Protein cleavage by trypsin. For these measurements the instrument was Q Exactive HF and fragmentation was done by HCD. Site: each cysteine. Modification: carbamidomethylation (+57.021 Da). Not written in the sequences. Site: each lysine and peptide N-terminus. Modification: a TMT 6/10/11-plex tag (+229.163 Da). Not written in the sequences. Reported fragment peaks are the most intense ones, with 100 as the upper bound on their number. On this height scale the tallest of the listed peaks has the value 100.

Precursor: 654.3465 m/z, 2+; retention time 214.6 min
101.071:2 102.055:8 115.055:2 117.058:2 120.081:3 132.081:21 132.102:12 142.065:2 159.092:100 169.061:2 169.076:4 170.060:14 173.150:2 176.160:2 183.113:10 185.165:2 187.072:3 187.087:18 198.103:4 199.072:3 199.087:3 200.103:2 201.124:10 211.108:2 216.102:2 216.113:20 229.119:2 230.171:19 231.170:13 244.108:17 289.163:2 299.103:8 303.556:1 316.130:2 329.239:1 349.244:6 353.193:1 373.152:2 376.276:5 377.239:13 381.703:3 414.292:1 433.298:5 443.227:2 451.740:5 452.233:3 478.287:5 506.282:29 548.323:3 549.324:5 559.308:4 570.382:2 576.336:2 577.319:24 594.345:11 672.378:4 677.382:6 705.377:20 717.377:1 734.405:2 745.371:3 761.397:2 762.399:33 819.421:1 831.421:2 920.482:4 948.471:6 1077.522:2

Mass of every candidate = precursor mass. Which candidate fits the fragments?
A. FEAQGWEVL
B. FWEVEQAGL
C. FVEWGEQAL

FEAQGWEVL, candidate A. Ion matches (b and y): 9 for A, 4 for B and 2 for C.

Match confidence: 0.99
Peak annotations: [(101.07, "immonium Q"), (102.06, "immonium E"), (120.08, "immonium F"), (132.10, "y1"), (159.09, "immonium W"), (200.10, "int. AQ"), (201.12, "int. EV-CO"), (211.11, "int. EV-H2O"), (216.11, "int. GW-CO"), (229.12, "int. EV"), (230.17, "tag ion"), (231.17, "y2"), (244.11, "int. GW"), (316.13, "int. WE"), (349.24, "a1"), (373.15, "int. GWE"), (377.24, "b1"), (478.29, "a2"), (506.28, "b2"), (549.32, "a3"), (559.31, "b3-H2O"), (577.32, "b3"), (677.38, "a4"), (705.38, "b4"), (734.41, "a5"), (745.37, "b5-NH3"), (762.40, "b5"), (920.48, "a6"), (948.47, "b6"), (1077.52, "b7")]